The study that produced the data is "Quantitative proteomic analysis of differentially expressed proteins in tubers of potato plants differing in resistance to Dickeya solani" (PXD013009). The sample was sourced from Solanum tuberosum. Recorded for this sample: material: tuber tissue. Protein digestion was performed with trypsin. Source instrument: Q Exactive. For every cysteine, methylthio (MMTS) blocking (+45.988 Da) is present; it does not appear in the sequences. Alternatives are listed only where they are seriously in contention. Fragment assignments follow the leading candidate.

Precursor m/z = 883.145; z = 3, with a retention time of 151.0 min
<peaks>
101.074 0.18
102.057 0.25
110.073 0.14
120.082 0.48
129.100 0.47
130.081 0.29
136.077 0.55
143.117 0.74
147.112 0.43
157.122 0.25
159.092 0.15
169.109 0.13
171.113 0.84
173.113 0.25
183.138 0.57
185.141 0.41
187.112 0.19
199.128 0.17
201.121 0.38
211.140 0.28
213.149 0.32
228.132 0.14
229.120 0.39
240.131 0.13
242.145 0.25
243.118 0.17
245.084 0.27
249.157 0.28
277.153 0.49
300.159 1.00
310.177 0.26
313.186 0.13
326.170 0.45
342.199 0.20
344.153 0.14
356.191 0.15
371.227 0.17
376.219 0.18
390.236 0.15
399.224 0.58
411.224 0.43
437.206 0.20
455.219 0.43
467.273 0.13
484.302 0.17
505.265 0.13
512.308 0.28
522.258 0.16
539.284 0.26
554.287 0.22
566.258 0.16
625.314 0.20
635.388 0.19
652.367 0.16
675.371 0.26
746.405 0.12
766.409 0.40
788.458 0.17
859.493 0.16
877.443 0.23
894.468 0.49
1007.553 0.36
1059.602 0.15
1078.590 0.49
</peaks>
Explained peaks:
- immonium E, 102.057
- immonium Y, 136.077
- a2+, 143.117
- y1+, 147.112
- b2+, 171.113
- EV internal, 229.120
- LY internal, 277.153
- b3+, 300.159
- y2+, 310.177
- AIQ internal, 313.186
- VEP internal, 326.170
- IQN internal, 356.191
- a4+, 371.227
- LYL internal, 390.236
- b4+, 399.224
- y3+, 411.224
- EVLY internal, 505.265
- b5+, 512.308
- y4-NH3+, 522.258
- y4+, 539.284
- y5+, 652.367
- b6+, 675.371
- y6+, 766.409
- b7+, 788.458
- y7-NH3+, 877.443
- y7+, 894.468
- y8+, 1007.553
- y9+, 1078.590
Interpretation: GIEVLYLVEPIDEVAIQNLQTYK
Match probability: 0.99
PTMs: none; Share of listed intensity explained: 55%; Order not shown by the fragments: G1-I2, V8-V14